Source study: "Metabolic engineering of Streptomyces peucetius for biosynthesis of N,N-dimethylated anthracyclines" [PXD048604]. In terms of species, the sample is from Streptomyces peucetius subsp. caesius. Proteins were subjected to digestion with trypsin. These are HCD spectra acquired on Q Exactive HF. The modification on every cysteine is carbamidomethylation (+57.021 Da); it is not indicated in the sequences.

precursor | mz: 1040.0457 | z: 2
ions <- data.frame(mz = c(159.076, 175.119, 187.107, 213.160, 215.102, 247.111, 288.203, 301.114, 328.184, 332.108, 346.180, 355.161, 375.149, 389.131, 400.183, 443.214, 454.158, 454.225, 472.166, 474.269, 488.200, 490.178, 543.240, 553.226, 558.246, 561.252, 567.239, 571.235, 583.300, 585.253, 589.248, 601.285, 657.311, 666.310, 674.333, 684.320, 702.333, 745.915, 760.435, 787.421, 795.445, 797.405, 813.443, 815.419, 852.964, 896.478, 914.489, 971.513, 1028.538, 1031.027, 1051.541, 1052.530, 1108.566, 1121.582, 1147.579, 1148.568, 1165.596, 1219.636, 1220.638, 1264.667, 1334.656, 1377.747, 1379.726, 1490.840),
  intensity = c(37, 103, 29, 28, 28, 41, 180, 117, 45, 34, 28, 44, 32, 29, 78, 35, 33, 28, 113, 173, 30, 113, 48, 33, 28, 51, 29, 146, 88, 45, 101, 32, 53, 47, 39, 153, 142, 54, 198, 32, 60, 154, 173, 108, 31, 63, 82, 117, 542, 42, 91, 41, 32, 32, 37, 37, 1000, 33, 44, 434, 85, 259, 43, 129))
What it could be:
1) TGTDDVLLVHGGTPLEGEIR - secure, 99%
Mods: none
Molecular formula: C89H147N25O32
Theoretical neutral mass: 2078.0644 Da
Precursor mass error: +6.0 ppm
Explained intensity: 81%
Protein's organism: Streptomyces peucetius
Measured neutral mass: 2078.077 Da
Annotated peaks: [(159.08, "b2"), (175.12, "y1"), (187.11, "internal DV-CO"), (213.16, "internal VL"), (215.10, "internal DV"), (288.20, "y2"), (328.18, "internal DVL"), (332.11, "internal TDD"), (375.15, "b4"), (389.13, "internal GTDD"), (443.21, "internal DDVL"), (472.17, "b5-H2O"), (474.27, "y4"), (490.18, "b5"), (561.25, "a6"), (571.24, "b6-H2O"), (583.30, "b12(2+)"), (589.25, "b6"), (674.33, "a7"), (684.32, "b7-H2O"), (702.33, "b7"), (745.92, "y14(2+)"), (787.42, "a8"), (795.45, "y15(2+)"), (797.41, "b8-H2O"), (813.44, "y7"), (815.42, "b8"), (852.96, "y16(2+)"), (896.48, "b9-H2O"), (914.49, "b9"), (971.51, "y9"), (1028.54, "y10"), (1031.03, "precursor-H2O(2+)"), (1051.54, "b10"), (1108.57, "b11"), (1147.58, "b12-H2O"), (1148.57, "y11-NH3"), (1165.60, "b12"), (1264.67, "y12"), (1377.75, "y13"), (1490.84, "y14")]